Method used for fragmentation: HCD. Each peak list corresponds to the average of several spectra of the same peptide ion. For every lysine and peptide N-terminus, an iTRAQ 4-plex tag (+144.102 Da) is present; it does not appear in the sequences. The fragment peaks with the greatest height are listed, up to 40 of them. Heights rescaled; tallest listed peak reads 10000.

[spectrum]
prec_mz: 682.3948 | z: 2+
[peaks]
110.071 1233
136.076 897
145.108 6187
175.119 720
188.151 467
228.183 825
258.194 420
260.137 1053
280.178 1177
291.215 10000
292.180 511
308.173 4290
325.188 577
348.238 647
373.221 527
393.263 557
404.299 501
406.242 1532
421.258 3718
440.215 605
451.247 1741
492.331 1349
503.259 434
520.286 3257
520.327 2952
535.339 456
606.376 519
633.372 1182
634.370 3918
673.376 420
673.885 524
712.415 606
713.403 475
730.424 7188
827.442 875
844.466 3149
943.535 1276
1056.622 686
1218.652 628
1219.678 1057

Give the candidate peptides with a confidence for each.
YLVNPLNDK (99%)

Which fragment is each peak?
136.076 is imm. Y | 145.108 is tag ion | 280.178 is a1 | 291.215 is y1 | 308.173 is b1 | 325.188 is internal-NPL | 393.263 is a2 | 406.242 is y2 | 421.258 is b2 | 440.215 is internal-PLND | 492.331 is a3 | 503.259 is y3-NH3 | 520.286 is y3 | 520.327 is b3 | 606.376 is a4 | 633.372 is y4 | 634.370 is b4 | 673.885 is parent-NH3^2 | 712.415 is y5-H2O | 730.424 is y5 | 827.442 is y6-NH3 | 844.466 is y6 | 943.535 is y7 | 1056.622 is y8

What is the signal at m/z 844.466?
Identity of m/z 844.466: y6 - the last 6 residues (NPLNDK), charge 1+.

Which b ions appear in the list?
b1, b2, b3 and b4.

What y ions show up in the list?
y1, y2, y3, y4, y5, y6, y7 and y8.